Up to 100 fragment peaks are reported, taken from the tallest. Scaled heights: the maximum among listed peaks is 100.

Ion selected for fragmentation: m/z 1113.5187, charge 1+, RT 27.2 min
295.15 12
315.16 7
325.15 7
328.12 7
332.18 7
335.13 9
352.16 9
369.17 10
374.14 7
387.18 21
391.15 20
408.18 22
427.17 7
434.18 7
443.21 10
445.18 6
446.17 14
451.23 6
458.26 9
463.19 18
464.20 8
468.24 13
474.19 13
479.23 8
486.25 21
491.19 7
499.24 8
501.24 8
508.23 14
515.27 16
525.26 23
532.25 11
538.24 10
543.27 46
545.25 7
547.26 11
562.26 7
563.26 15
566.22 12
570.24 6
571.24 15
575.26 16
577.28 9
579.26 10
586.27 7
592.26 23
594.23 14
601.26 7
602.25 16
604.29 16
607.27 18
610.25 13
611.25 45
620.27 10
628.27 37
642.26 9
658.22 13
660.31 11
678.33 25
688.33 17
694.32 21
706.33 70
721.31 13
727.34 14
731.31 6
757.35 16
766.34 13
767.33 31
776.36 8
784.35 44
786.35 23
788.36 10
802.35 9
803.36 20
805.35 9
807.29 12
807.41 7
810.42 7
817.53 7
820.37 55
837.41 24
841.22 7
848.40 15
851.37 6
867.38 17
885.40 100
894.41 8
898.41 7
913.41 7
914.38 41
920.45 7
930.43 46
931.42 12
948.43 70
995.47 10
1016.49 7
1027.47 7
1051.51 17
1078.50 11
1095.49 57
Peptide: EVTGVGYNQF (0.99)
Molecular formula: C50H72N12O17; Theoretical neutral mass: 1112.5138 Da; Precursor error: -2.2 ppm; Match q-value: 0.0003; Order not shown by the fragments: E1-V2
Marked peaks: 885.40 y8 | 948.43 b9 | 706.33 b7 | 1095.49 p-H2O | 820.37 b8 | 930.43 b9-H2O | 543.27 b6 | 611.25 y5-NH3 | 784.35 y7 | 628.27 y5 | 767.33 y7-NH3 | 678.33 a7 | 525.26 b6-H2O | 408.18 y3 | 387.18 b4 | 486.25 b5 | 803.36 b8-NH3 | 463.19 internal GYNQ | 867.38 y8-H2O | 688.33 b7-H2O | 515.27 a6 | 571.24 y4 | 727.34 y6 | 468.24 b5-H2O | 931.42 b9-NH3 | 802.35 b8-H2O | 458.26 a5 | 335.13 internal GYN | 464.20 internal GYNQ isotope | 920.45 a9 | 315.16 internal TGVG

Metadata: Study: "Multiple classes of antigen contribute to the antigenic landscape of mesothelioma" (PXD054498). The sample was obtained from Homo sapiens. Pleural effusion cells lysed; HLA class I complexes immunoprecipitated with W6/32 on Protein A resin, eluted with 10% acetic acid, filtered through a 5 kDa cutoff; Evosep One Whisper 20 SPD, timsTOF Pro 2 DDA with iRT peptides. No digest: the peptides were measured without adding a protease. MS instrument: Bruker Daltonics timsTOF series.